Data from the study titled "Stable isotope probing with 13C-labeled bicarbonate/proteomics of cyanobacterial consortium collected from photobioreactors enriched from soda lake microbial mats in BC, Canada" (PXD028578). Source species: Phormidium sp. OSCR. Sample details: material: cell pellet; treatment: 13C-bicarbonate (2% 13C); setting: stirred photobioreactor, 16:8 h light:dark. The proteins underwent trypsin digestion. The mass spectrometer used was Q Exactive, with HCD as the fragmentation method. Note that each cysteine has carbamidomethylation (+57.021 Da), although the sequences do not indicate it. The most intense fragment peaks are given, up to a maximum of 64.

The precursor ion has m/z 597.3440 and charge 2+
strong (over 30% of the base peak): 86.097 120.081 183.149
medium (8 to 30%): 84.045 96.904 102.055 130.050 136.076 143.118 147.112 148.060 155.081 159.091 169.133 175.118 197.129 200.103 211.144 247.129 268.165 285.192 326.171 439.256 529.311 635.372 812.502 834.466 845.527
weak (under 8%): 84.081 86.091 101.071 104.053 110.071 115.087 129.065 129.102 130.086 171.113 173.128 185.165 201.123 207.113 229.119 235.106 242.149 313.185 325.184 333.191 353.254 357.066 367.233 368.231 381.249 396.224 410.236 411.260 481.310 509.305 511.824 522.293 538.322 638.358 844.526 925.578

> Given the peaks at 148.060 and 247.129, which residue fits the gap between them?
A gap of 99.069 fits valine (V), residue mass 99.068.

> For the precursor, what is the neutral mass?
1192.673 Da, from (m/z − 1.00728) × 2.

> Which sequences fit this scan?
{"AGALPVPVEIVE": "confident, 99%"}

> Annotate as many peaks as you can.
84.045 → immonium E-H2O
86.097 → immonium L/I
101.071 → a(2)
102.055 → immonium E
129.065 → b(2)
130.050 → y(1)-H2O
148.060 → y(1)
200.103 → b(3)
229.119 → y(2)-H2O
242.149 → internal GAL
247.129 → y(2)
285.192 → a(4)
313.185 → b(4)
326.171 → internal PVE
381.249 → internal ALPV
410.236 → b(5)
439.256 → internal PVEI
481.310 → a(6)
509.305 → b(6)
522.293 → internal PVPVE
538.322 → internal PVEIV
635.372 → internal PVPVEI
834.466 → b(9)

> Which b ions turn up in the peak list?
b2, b3, b4, b5, b6 and b9.